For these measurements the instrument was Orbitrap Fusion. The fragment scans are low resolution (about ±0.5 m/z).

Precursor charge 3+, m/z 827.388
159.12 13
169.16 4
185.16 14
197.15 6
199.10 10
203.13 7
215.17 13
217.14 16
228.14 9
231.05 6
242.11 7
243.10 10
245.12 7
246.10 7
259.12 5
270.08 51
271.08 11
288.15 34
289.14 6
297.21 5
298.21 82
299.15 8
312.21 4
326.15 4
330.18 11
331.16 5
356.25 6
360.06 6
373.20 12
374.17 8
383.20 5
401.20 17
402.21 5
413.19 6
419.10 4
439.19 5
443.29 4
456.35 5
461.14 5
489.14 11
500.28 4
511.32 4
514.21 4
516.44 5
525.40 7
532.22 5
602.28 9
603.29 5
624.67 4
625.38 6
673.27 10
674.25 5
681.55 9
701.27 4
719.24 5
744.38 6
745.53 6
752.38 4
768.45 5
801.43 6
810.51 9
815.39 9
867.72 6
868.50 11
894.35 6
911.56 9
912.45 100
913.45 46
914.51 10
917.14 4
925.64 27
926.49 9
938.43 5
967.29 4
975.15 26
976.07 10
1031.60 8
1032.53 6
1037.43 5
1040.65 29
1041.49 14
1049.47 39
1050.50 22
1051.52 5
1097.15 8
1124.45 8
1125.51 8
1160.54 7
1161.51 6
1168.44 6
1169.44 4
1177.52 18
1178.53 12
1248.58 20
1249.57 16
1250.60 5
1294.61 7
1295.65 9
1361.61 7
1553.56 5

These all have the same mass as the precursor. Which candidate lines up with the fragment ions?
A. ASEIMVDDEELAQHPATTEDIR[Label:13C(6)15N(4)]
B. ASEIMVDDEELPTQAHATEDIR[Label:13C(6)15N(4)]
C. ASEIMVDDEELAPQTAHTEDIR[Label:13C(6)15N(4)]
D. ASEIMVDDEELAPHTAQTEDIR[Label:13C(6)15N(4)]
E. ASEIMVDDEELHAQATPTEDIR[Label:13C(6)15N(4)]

Answer: A (ASEIMVDDEELAQHPATTEDIR[Label:13C(6)15N(4)]). Ion matches (b and y): 27 for A, 21 for B, 20 for C, 20 for D and 21 for E.

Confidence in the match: 99%
Fragment ions: 185.16 = y1+ | 298.21 = y2+ | 413.19 = y3+ | 744.38 = y6+ | 815.39 = y7+ | 912.45 = y8+ | 1049.47 = y9+ | 1177.52 = y10+ | 1248.58 = y11+ | 1361.61 = y12+ | 681.55 = y12++ | 810.51 = y14++ | 925.64 = y16++ | 975.15 = y17++ | 1040.65 = y18++ | 1097.15 = y19++ | 159.12 = b2+ | 288.15 = b3+ | 401.20 = b4+ | 532.22 = b5+ | 1160.54 = y10-NH3+ | 270.08 = b3-H2O+ | 383.20 = b4-H2O+ | 514.21 = b5-H2O+ | 1031.60 = y18-H2O++ or y9-H2O+ | 402.21 = b4+ isotope | 913.45 = y8+ isotope | 1050.50 = y9+ isotope | 1178.53 = y10+ isotope | 1249.57 = y11+ isotope